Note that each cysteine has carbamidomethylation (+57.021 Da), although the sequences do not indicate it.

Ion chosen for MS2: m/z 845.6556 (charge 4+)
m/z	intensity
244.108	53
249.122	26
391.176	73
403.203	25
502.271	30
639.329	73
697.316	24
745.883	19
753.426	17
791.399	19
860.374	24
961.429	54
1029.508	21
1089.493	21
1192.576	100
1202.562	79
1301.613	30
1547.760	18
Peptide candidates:
1. EFVPIHENTVNMYVCGPTVYNYIHVGNGR, 0.60
Matched peaks:
244.108	53	unknown
249.122	26	a2
391.176	73	unknown
403.203	25	y4
502.271	30	y5
639.329	73	y6
697.316	24	unknown
745.883	19	unknown
753.426	17	unknown
791.399	19	unknown
860.374	24	unknown
961.429	54	unknown
1029.508	21	y9
1089.493	21	unknown
1192.576	100	y10
1202.562	79	unknown
1301.613	30	unknown
1547.760	18	unknown
Looks chimeric with: GWFVLQTYSGYENK, 2+, precursor 846.41. Ions: b2 at 244.108, b3 at 391.176, y6 at 697.316, y7 at 860.374, y10 at 1202.562

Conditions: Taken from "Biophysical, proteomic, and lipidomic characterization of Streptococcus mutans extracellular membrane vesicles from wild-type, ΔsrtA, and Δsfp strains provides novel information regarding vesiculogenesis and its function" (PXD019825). Sample organism: Streptococcus mutans serotype C. Conditions of this sample: material: cytoplasmic membrane; medium: Terleckyj defined medium; genotype: sfp deletion. Digestion protease: trypsin. Mass spectrometer used: Q Exactive HF.